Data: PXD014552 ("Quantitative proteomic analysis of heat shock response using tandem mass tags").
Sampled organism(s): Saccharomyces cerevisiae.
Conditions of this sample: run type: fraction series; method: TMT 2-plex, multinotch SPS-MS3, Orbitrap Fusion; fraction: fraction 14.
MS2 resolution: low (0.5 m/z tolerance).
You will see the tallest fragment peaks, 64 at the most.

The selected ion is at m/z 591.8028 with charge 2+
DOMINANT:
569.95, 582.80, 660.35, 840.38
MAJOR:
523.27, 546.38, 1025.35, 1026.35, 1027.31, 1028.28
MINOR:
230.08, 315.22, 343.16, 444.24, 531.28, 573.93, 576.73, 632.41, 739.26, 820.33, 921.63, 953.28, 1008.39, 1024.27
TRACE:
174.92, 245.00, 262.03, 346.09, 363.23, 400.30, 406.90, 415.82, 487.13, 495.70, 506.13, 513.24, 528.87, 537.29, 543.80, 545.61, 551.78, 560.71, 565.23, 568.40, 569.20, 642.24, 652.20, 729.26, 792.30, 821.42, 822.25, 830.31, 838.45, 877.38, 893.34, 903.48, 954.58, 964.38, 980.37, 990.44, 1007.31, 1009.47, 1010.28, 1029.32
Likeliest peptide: [+229.1629]-LTSEC[+57.0215]TSR
Probability correct: 99%
Mods: a TMT 6/10/11-plex tag on the N-terminus and carbamidomethylation on C5; Elemental formula: C44[13C]4H84N13[15N]O18S; Theoretical neutral mass: 1181.5913 Da; Precursor mass error: -0.2 ppm; Protein's organism: Saccharomyces cerevisiae; Precursor neutral mass: 1181.591 Da
Fragment matches: {"parent-18^2": 582.80, "y7": 840.38, "b4": 660.35, "y4": 523.27, "b5": 820.33, "b7": 1008.39, "b1": 343.16, "y6": 739.26, "b2": 444.24, "a1": 315.22, "b3": 531.28, "y4-17": 506.13, "b7-18": 990.44, "b4-18": 642.24, "b6-18": 903.48, "y5": 652.20, "b3-18": 513.24, "y2-17": 245.00, "y3-17": 346.09, "y7-18": 822.25, "y3": 363.23, "b7 M+1": 1009.47, "b5 M+1": 821.42}